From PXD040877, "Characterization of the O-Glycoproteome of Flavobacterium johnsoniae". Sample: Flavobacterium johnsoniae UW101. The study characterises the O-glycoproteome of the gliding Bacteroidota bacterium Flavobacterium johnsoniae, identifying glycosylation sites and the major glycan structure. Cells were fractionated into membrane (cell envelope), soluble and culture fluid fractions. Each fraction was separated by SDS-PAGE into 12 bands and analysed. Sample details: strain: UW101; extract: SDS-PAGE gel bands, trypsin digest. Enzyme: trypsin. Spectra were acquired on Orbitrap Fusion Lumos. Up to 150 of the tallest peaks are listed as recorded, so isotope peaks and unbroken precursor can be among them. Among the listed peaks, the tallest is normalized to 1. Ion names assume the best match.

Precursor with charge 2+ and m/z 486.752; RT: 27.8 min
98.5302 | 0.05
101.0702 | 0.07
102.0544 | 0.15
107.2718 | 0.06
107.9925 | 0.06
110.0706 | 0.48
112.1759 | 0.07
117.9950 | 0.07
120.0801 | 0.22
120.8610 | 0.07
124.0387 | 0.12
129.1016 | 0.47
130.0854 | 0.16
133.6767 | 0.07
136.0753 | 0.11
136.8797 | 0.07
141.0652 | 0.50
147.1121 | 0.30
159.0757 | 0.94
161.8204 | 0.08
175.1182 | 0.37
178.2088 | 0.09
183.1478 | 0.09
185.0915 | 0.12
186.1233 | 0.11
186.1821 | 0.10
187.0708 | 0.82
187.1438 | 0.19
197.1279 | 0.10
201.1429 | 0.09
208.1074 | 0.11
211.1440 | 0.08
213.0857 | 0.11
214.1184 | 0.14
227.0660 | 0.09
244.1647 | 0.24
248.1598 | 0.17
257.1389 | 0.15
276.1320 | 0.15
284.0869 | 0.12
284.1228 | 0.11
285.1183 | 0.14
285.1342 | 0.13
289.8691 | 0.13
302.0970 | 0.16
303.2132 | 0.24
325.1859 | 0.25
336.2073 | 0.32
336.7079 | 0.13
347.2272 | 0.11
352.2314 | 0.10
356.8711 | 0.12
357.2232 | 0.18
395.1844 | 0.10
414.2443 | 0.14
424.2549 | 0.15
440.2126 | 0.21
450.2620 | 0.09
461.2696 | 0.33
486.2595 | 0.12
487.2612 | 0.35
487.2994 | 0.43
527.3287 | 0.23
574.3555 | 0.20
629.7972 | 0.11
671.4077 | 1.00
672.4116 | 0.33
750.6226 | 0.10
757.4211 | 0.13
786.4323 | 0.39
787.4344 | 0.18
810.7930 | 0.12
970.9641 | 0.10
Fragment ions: 147.1121 [y1 +K]; 248.1598 [y2 +T]; 347.2272 [y3 +V]; 461.2696 [y4 +N]; 574.3555 [y5 +L]; 671.4077 [y6 +P]; 336.2073 [y6++]; 786.4323 [y7 +D]; 187.0708 [b2 +GE]; 302.0970 [b3 +D]; 129.1016 [y1-H2O]; 130.0854 [y1-NH3]; 284.0869 [b3-H2O]; 159.0757 [a2]; 325.1859 [int PLN]; 424.2549 [int PLNV]; 440.2126 [int DPLN]; 102.0544 [Imm-E]; 336.7079 [y6++ isotope]; 672.4116 [y6 isotope]; 787.4344 [y7 isotope]
Top candidate: GEDPLNVTK
Probability correct: 0.99
Formula: C41H69N11O16; Matched intensity: 48%; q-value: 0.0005; Organism: Flavobacterium johnsoniae; Neutral mass: 971.489 Da; Order not shown by the fragments: G1-E2